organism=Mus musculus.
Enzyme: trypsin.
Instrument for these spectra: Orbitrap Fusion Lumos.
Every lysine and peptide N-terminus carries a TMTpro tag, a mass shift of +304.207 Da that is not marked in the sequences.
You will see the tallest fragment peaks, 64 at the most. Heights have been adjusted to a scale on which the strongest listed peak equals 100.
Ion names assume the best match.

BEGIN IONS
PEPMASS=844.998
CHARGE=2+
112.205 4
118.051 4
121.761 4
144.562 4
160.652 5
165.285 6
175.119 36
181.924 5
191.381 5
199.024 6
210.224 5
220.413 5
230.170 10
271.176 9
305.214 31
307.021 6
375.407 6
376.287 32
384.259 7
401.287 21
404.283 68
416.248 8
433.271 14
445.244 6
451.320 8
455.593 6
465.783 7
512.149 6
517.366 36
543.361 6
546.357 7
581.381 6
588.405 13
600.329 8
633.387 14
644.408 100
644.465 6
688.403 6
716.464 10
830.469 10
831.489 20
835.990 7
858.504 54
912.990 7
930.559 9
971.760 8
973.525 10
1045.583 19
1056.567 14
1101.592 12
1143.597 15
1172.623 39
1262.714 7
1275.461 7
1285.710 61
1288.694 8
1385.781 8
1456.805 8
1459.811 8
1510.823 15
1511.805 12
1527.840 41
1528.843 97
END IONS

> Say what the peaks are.
175.119 [y1], 271.176 [y2-NH3], 305.214 [tag ion], 376.287 [a1], 384.259 [y3-NH3], 401.287 [y3], 404.283 [b1], 517.366 [b2], 543.361 [y5], 588.405 [b3], 644.408 [y6], 716.464 [b4], 831.489 [b5], 835.990 [precursor-H2O++], 858.504 [y8], 930.559 [b6], 973.525 [y9], 1045.583 [b7], 1101.592 [y10], 1172.623 [y11], 1285.710 [y12], 1288.694 [b10]

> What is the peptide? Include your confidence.
VIAQDVDTAALLR
Estimated probability: 0.99
Alternative assignments: nothing close